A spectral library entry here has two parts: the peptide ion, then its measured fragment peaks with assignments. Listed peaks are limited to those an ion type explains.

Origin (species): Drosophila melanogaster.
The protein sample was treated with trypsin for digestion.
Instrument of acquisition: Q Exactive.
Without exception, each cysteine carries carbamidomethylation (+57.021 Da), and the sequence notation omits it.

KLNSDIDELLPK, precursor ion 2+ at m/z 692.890
101.108: 2.2 [a(1)]
129.102: 51.7 [y(1)-H2O]
130.086: 8.1 [y(1)-NH3]
147.113: 18.8 [y(1)]
226.156: 22.8 [y(2)-H2O]
229.119: 5.2 [DI internal]
244.166: 100.0 [y(2)]
357.247: 3.8 [y(3)]
470.334: 2.7 [y(4)]
671.377: 4.8 [b(6)]
683.875: 3.9 [prec-H2O++]
786.399: 4.6 [b(7)]
915.449: 7.7 [b(8)]
1000.534: 4.5 [a(9)]
1028.517: 31.9 [b(9)]
1141.609: 47.6 [b(10)]
1143.589: 18.0 [y(10)]
1256.666: 6.9 [y(11)]
ID confidence: 0.99

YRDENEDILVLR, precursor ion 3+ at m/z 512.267
136.076: 9.5 [immonium Y]
175.119: 26.8 [y(1)]
185.165: 7.9 [LV-CO internal]
213.160: 6.3 [LV internal]
227.066: 1.9 [DE-H2O internal]
227.176: 3.9 [IL internal]
245.075: 1.9 [DE internal]
271.177: 10.6 [y(2)-NH3]
288.202: 18.4 [y(2)]
303.146: 5.1 [b(2)-NH3]
320.172: 2.5 [b(2)]
339.646: 2.1 [b(5)++]
387.271: 52.6 [y(3)]
435.198: 2.8 [b(3)]
500.355: 100.0 [y(4)]
564.242: 11.7 [b(4)]
613.440: 28.5 [y(5)]
678.283: 24.9 [b(5)]
728.466: 22.3 [y(6)]
779.327: 3.8 [a(6)]
790.301: 3.0 [b(6)-NH3]
807.319: 14.1 [b(6)]
905.326: 14.2 [b(7)-NH3]
922.352: 91.6 [b(7)]
1035.428: 11.5 [b(8)]
ID confidence: 0.99

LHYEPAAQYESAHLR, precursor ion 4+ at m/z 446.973
101.070: 12.4 [immonium Q]
102.055: 13.7 [immonium E]
110.071: 39.8 [immonium H]
136.076: 100.0 [immonium Y]
175.119: 43.6 [y(1)]
200.103: 18.9 [AQ internal]
223.155: 12.2 [a(2)]
251.150: 60.1 [b(2)]
288.202: 20.3 [y(2)]
320.658: 10.5 [b(5)++]
347.685: 7.9 [y(6)-H2O++]
414.214: 26.6 [b(3)]
425.261: 22.0 [y(3)]
493.742: 14.1 [y(8)-NH3++]
543.256: 69.7 [b(4)]
583.330: 75.0 [y(5)]
694.367: 10.5 [y(6)-H2O]
711.344: 22.6 [b(6)]
712.369: 58.4 [y(6)]
875.433: 42.9 [y(7)]
ID confidence: 0.99

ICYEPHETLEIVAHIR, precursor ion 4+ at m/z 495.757
102.055: 17.6 [immonium E]
110.072: 44.8 [immonium H]
133.043: 15.1 [immonium C(cam)]
136.076: 56.6 [immonium Y]
175.119: 45.2 [y(1)]
213.135: 12.2 [y(3)++]
274.121: 28.6 [b(2)]
288.204: 10.0 [y(2)]
364.163: 14.2 [EPH internal]
425.261: 36.0 [y(3)]
472.266: 14.9 [y(12)+++]
595.368: 100.0 [y(5)]
708.450: 38.9 [y(6)]
837.495: 16.8 [y(7)]
1051.617: 12.7 [y(9)]
ID confidence: 0.99